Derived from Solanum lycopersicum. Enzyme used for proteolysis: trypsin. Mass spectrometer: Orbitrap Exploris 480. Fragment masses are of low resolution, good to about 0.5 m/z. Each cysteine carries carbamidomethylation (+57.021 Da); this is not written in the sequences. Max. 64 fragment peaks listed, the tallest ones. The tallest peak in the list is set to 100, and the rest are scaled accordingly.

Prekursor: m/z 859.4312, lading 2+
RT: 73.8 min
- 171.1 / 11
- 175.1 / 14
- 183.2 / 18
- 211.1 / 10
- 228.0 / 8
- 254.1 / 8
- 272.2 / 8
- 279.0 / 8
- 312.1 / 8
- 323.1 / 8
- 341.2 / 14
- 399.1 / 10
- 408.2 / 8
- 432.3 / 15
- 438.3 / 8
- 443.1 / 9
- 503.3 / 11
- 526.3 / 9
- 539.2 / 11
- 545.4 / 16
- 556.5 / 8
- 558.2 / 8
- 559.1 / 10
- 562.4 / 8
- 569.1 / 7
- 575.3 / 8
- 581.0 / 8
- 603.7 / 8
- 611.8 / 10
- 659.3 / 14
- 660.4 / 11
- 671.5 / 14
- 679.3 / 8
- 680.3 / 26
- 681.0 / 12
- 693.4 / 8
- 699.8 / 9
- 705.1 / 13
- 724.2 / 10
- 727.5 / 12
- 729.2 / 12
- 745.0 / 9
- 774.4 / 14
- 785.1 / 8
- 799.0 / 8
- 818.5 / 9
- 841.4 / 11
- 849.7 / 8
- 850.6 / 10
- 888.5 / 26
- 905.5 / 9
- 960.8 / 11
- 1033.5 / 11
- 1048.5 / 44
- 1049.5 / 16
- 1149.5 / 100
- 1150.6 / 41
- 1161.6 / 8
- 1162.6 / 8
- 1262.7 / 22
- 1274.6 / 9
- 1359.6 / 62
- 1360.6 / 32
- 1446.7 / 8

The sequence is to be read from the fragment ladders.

The uncharged mass of the precursor at m/z 859.4312 (2+) is 1716.848 Da.

Reading from the C-terminal end, the y series starts at water plus a proton (19.018):
y1 175.1: +156.1 = R
y 432.3: +257.2 = possibly A + W, or C(+57.02) + P, or E + K/Q, or R + T (order not shown)
y 545.4: +113.1 = L/I
y 659.3: +113.9 = N
y 774.4: +115.1 = D
y 888.5: +114.1 = N
y 1048.5: +160.0 = C(+57.02)
y 1149.5: +101.0 = T
y 1262.7: +113.2 = L/I
y 1359.6: +96.9 = P
y 1446.7: +87.1 = S
What remains between the final y ion and the whole peptide (MH+)? 271.2 = possibly D + R (order not shown)

b ladder from the N-terminus, baseline proton = 1.007:
b2 171.1: +170.1 = possibly A + V, or G + L/I (order not shown)
b3 272.2: +101.1 = T

Reading, N- to C-terminus: [170.1]TSPLTCNDNL[257.2]R (unresolved stretches are given as masses). Read L as L or I.

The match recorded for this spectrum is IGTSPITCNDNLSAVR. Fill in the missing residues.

Gap 170.1 -> IG (170.106)
Gap 257.2 -> SAV (257.138)
Calculated mass 1716.846 Da; observed 1716.848 Da.

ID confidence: 99%
Matched peaks: 175.1 is y1, 432.3 is y4, 545.4 is y5, 659.3 is y6, 774.4 is y7, 888.5 is y8, 1048.5 is y9, 1149.5 is y10, 575.3 is y10²⁺, 1262.7 is y11, 1359.6 is y12, 680.3 is y12²⁺, 1446.7 is y13, 171.1 is b2, 272.2 is b3, 671.5 is y12-H2O²⁺, 254.1 is b3-H2O, 341.2 is b4-H2O, 438.3 is b5-H2O, 850.6 is p-H2O²⁺, 1049.5 is y9+i, 1150.6 is y10+i, 1360.6 is y12+i